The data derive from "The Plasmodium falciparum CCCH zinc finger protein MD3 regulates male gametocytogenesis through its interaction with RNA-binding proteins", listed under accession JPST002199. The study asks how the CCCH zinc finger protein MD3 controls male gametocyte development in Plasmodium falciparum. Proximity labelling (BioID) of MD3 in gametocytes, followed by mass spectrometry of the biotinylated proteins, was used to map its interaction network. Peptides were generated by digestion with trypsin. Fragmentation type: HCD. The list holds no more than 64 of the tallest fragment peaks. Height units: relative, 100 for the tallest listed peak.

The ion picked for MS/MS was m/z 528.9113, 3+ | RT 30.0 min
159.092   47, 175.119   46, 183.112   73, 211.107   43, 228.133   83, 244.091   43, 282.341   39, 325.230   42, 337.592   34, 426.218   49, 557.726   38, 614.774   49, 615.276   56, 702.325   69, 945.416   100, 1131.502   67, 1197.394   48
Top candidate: LNEPWDQFEHNR
Probability: 99%
Chemical formula: C70H97N21O22
Calculated monoisotopic mass: 1583.7117 Da
Precursor mass error: +0.2 ppm
Matched intensity: 70%
Backbone bonds with an ion: 7 of 11
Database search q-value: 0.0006
Observed mass: 1583.712 Da
Stretches of unproven order: L1-N2, D6-Q7, F8-E9, H10-N11
Marked peaks:
ion	m/z
y7	945.416
b2	228.133
y5	702.325
y8	1131.502
y9++ isotope	615.276
y9++	614.774
y3	426.218
imm. W	159.092
y1	175.119
NE internal	244.091
b2-NH3	211.107